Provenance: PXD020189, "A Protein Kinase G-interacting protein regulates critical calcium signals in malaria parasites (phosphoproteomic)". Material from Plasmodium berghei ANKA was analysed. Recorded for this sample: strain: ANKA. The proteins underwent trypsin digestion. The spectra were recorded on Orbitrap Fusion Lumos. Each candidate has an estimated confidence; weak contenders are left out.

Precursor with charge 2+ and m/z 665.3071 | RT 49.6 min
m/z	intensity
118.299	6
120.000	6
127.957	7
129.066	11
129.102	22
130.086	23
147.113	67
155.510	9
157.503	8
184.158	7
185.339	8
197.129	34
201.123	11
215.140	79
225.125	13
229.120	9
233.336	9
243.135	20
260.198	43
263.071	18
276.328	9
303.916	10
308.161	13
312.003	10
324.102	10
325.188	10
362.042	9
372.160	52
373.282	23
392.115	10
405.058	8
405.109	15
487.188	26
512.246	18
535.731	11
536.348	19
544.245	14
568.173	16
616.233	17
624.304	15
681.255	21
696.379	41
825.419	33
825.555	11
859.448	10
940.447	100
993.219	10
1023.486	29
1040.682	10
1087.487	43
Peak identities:
y1 +K	147.113
y2 +I	260.198
y3 +I	373.282
y4 +Y	536.348
y5 +C(+57.02)	696.379
y6 +E	825.419
y7 +D	940.447
y8 +M(+15.99)	1087.487
y8^2	544.245
b2 +EI	243.135
y1-H2O	129.102
y1-NH3	130.086
y8-CH4SO	1023.486
y8-CH4SO^2	512.246
y8-NH3^2	535.731
b2-H2O	225.125
b3-H2O	372.160
b4-H2O	487.188
b5-H2O	616.233
a2	215.140
int M(+15.99)D	263.071
int C(+57.02)Y	324.102
int M(+15.99)DE	392.115
int DEC(+57.02)	405.109
int DEC(+57.02)Y	568.173
Possible identities: {"EIM(+15.99)DEC(+57.02)YIIK": "99%"}
PTMs: oxidation on M3 and carbamidomethylation on C6; Elemental formula: C57H92N12O20S2; Error: +0.3 ppm; Share of listed intensity explained: 74%; Cleavages seen: 8 of 9; Organism: Plasmodium berghei; Neutral mass: 1328.600 Da; Order taken from the database: E1-I2